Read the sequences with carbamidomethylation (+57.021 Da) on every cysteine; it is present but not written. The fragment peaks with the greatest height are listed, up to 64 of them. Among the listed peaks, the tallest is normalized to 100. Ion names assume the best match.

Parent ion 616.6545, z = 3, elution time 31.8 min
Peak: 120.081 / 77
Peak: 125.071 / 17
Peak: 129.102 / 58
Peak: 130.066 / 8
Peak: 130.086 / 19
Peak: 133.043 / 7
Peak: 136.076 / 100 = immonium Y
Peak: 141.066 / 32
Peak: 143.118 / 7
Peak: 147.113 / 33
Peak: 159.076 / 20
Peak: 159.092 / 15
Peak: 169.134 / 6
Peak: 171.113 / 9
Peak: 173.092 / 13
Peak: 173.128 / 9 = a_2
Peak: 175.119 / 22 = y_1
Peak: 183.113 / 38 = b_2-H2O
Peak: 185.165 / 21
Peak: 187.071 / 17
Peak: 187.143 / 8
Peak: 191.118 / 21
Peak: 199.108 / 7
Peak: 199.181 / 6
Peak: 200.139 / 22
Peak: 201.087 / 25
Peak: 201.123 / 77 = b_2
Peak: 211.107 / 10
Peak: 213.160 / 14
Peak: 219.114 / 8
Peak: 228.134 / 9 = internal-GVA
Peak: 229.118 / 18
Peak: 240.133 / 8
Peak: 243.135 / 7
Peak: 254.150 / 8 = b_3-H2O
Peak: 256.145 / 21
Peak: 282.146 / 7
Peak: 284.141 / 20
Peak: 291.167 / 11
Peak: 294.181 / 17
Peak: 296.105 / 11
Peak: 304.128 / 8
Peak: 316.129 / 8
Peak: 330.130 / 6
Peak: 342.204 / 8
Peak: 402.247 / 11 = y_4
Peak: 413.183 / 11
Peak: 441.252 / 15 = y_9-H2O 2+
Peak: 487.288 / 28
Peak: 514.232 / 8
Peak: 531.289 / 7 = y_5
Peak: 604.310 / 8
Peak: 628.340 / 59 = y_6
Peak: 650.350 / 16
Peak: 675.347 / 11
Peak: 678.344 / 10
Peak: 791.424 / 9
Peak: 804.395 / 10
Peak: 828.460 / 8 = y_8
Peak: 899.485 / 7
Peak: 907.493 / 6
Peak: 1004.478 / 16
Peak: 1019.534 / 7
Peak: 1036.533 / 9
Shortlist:
1) LSAENSAIYASLPEGVAR, 90%
PTMs: none | Chemical formula: C80H130N22O28 | Monoisotopic mass: 1846.9425 Da | Explained intensity: 31% | Bond coverage: 6 of 17 | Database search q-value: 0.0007 | Order not fixed by the main ion series: L1-S2, A3-A10, S11-L12, G15-A17
Looks chimeric with: EVAEEAYFFK (2+), giving y_1 147.113, b_2 229.118, y_2 294.181, y_4 604.310, y_5 675.347, y_6 804.395, y_8 1004.478

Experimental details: The digest was prepared with trypsin. The spectra come from Q Exactive HF, and fragmentation was by HCD.